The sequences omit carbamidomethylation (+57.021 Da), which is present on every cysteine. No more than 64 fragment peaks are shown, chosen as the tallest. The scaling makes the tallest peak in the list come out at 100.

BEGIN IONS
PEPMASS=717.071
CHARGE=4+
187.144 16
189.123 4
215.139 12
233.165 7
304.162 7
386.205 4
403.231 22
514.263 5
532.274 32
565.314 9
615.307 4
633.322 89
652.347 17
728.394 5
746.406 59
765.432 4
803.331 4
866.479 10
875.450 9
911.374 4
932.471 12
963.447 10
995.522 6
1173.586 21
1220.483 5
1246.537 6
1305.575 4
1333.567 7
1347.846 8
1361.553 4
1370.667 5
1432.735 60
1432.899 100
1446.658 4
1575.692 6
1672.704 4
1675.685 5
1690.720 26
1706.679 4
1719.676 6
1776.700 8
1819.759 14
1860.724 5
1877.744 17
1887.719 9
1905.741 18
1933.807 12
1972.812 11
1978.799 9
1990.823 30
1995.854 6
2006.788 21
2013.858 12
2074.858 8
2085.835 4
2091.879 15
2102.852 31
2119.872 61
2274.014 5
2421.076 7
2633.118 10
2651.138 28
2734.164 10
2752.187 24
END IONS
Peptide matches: {"LTDDFFISNELIEDENGELTEVER, carrying a calcium ion in place of two protons (+37.947 Da) at an undetermined site": 0.90}
Protein match: Acetyl-CoA carboxylase (ACC1, Q00955); Residues: 1532-1555; Measured neutral mass: 2864.255 Da
Assigned peaks:
633.322: y5
2119.872: b18
746.406: y6
532.274: y4
2102.852: b18-NH3
1990.823: b17
2651.138: y22
1690.720: b14
2752.187: y23
403.231: y3
187.144: a2
2091.879: a18
1819.759: b15
215.139: b2
932.471: y8
1933.807: b16
2013.858: y17
1972.812: b17-H2O
2734.164: y23-H2O
2633.118: y22-H2O
875.450: y7
2421.076: y20
304.162: y2
1333.567: b11
1995.854: y17-H2O
1575.692: b13
728.394: y6-H2O
1220.483: b10
514.263: y4-H2O
2274.014: y19
386.205: y3-NH3
1305.575: a11
1672.704: b14-H2O
615.307: y5-H2O
1446.658: b12

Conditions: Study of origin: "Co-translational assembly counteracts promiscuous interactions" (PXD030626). Biological source: Saccharomyces cerevisiae. The digest was prepared with trypsin. The instrument in this experiment was Orbitrap Fusion Lumos. These are deconvoluted peaks, so an ion of higher charge, the precursor included, can appear at its 1+ m/z.